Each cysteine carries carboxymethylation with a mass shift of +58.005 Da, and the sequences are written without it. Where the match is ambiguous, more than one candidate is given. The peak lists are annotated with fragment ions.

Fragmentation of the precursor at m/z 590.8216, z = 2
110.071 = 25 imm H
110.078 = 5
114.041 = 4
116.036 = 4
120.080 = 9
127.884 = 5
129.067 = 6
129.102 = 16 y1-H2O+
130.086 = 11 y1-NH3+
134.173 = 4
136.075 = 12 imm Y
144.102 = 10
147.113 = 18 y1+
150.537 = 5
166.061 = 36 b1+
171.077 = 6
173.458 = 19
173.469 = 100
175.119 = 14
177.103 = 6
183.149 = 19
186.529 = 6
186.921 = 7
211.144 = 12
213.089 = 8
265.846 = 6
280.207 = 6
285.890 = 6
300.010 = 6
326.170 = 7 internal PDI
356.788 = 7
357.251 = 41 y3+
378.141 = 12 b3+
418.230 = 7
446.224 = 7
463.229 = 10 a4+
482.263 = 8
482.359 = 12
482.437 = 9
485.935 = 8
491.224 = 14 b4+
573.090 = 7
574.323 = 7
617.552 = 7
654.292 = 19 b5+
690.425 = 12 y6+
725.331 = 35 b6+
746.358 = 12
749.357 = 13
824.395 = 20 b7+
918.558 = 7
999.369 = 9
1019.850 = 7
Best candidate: [+27.9949]-HPDIYAVPIK (highly likely)
Monoisotopic mass: 1179.6288 Da; Precursor mass error: -0.1 ppm; Intensity explained: 42%; Bonds covered: 7 of 9; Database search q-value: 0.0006; Observed mass: 1179.629 Da; Residues whose order the peaks leave open: P2-D3, P8-I9

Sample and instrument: The specimen is from Homo sapiens. Experimental condition: material: immortalized podocytes, streptavidin pulldown. The sample was digested using trypsin. The mass spectrometer was Orbitrap Fusion.